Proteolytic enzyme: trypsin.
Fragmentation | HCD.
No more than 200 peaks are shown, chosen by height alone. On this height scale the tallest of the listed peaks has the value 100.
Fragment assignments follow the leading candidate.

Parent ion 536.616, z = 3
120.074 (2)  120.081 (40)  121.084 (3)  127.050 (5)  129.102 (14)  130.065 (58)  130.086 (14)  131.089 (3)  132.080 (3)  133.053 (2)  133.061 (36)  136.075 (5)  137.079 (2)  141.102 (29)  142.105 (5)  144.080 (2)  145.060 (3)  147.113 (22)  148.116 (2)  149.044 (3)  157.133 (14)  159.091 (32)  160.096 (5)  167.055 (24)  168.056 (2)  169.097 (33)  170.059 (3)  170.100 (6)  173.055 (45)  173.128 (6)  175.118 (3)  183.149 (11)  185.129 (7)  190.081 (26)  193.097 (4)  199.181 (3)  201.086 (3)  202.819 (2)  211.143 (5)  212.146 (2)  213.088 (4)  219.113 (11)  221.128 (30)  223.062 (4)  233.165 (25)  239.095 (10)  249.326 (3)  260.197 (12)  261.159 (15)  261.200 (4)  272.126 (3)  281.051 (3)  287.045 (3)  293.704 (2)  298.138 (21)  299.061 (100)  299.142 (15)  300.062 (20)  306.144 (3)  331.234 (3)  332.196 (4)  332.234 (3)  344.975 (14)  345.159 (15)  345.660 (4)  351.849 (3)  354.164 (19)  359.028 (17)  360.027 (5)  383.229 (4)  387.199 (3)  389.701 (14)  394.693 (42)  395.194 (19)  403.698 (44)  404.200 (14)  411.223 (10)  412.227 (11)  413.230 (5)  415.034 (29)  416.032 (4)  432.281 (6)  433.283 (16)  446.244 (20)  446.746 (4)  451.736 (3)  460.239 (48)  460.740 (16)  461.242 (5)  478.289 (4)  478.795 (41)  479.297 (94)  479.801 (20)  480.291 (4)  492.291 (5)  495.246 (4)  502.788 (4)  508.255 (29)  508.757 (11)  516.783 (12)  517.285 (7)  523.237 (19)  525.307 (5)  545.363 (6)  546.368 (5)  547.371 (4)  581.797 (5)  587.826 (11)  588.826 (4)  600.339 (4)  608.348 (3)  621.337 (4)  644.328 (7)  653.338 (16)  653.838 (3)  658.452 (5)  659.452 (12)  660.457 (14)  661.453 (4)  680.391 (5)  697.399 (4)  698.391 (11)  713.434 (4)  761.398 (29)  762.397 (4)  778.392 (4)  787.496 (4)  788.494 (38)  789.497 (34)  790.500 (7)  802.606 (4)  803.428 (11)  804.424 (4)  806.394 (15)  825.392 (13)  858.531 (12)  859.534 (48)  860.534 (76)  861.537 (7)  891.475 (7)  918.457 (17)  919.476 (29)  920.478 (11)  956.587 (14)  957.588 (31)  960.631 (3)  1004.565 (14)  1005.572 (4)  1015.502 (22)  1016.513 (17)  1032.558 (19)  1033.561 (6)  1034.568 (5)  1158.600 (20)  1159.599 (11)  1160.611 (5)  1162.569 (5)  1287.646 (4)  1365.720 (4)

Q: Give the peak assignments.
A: 133.061 -> y1, 190.081 -> y2, 523.237 -> b4, 354.164 -> b6(2+), 806.394 -> b7, 403.698 -> b7(2+), 919.476 -> b8, 460.239 -> b8(2+), 1032.558 -> b9, 516.783 -> b9(2+), 653.338 -> b11(2+), 173.055 -> y2-17, 345.159 -> b6-18(2+), 394.693 -> b7-18(2+), 644.328 -> b11-18(2+), 495.246 -> a4, 778.392 -> a7, 891.475 -> a8, 1004.565 -> a9, 804.424 -> p(2+), 159.091 -> W immonium, 160.096 -> W immonium 13C, 345.660 -> b6-18(2+) 13C, 395.194 -> b7-18(2+) 13C, 404.200 -> b7(2+) 13C, 460.740 -> b8(2+) 13C, 461.242 -> b8(2+) 13C2, 517.285 -> b9(2+) 13C, 653.838 -> b11(2+) 13C, 920.478 -> b8 13C, 1005.572 -> a9 13C, 1033.561 -> b9 13C, 1034.568 -> b9 13C2

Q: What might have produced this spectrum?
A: {"DRNHPSVIIWSLGN": "99%"}

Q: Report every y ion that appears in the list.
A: y1 and y2.

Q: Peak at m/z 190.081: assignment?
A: You are looking at y2 at m/z 190.081, which corresponds to the last 2 residues (GN), charge 1+.

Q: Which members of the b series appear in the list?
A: b4, b6, b7, b8, b9 and b11.